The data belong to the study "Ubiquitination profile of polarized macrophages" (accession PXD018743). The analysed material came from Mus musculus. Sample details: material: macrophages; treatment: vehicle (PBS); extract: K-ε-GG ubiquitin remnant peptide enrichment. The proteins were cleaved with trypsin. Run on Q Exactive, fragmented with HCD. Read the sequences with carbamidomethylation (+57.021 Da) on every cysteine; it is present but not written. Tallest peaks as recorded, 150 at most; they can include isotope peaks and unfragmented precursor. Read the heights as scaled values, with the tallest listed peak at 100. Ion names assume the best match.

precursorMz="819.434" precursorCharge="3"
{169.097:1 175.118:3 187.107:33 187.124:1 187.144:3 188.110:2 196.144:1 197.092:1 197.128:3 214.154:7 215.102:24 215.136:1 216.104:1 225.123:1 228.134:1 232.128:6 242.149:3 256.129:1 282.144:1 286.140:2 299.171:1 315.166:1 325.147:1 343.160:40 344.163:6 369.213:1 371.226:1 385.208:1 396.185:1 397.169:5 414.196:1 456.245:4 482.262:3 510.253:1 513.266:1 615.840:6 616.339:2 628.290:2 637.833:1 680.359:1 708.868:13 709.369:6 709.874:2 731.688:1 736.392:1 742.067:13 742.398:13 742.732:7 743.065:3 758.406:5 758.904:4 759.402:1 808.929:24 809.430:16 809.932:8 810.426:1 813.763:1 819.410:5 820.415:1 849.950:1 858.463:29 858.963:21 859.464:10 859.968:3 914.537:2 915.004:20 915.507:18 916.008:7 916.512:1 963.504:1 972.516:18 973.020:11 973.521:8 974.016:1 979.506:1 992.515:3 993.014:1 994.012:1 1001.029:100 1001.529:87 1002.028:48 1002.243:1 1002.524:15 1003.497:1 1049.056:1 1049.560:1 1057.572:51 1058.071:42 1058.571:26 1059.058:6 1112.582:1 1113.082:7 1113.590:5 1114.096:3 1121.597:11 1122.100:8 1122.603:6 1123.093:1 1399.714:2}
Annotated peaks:
175.12 → y1 +R
914.54 → y7
615.84 → y9^2 +CR
680.36 → y10^2 +E
708.87 → y11^2 +G
758.41 → y12^2 +V
808.93 → y13^2 +T
858.46 → y14^2 +V
915.00 → y15^2 +I
972.52 → y16^2 +D
1001.03 → y17^2 +G
1057.57 → y18^2 +I
1121.60 → y19^2 +Q
215.10 → b2 +DV
343.16 → b3 +Q
456.25 → b4 +I
513.27 → b5 +G
628.29 → b6 +D
1399.71 → y11-NH3
849.95 → y14-NH3^2
963.50 → y16-H2O^2
992.52 → y17-NH3^2
1049.06 → y18-NH3^2
1113.08 → y19-NH3^2
197.09 → b2-H2O
325.15 → b3-H2O
187.11 → a2
315.17 → a3
813.76 → prec-NH3^3
214.15 → internal QI-CO
228.13 → internal VQ
242.15 → internal QI
286.14 → internal IGD
299.17 → internal QIG
385.21 → internal GDIV
414.20 → internal QIGD
188.11 → a2 13C
216.10 → b2 13C
344.16 → b3 13C
616.34 → y9^2 13C
709.37 → y11^2 13C
709.87 → y11^2 13C2
758.90 → y12^2 13C
759.40 → y12^2 13C2
809.43 → y13^2 13C
809.93 → y13^2 13C2
810.43 → y13^2 13C3
858.96 → y14^2 13C
859.46 → y14^2 13C2
859.97 → y14^2 13C3
915.51 → y15^2 13C
916.01 → y15^2 13C2
916.51 → y15^2 13C3
973.02 → y16^2 13C
973.52 → y16^2 13C2
974.02 → y16^2 13C3
993.01 → y17-NH3^2 13C
1001.53 → y17^2 13C
1002.03 → y17^2 13C2
1002.52 → y17^2 13C3
1049.56 → y18-NH3^2 13C
1058.07 → y18^2 13C
1058.57 → y18^2 13C2
1113.59 → y19-NH3^2 13C
1114.10 → y19-NH3^2 13C2
1122.10 → y19^2 13C
1122.60 → y19^2 13C2
Shortlist:
#1 DVQIGDIVTVGECRPLSK(+114.04)TVR (0.99)
PTMs: a diglycine remnant of ubiquitin on K18
Chemical formula: C103H178N32O35S
Share of listed intensity explained: 90%
Cleavages seen: 13 of 20
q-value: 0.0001
Precursor neutral mass: 2455.280 Da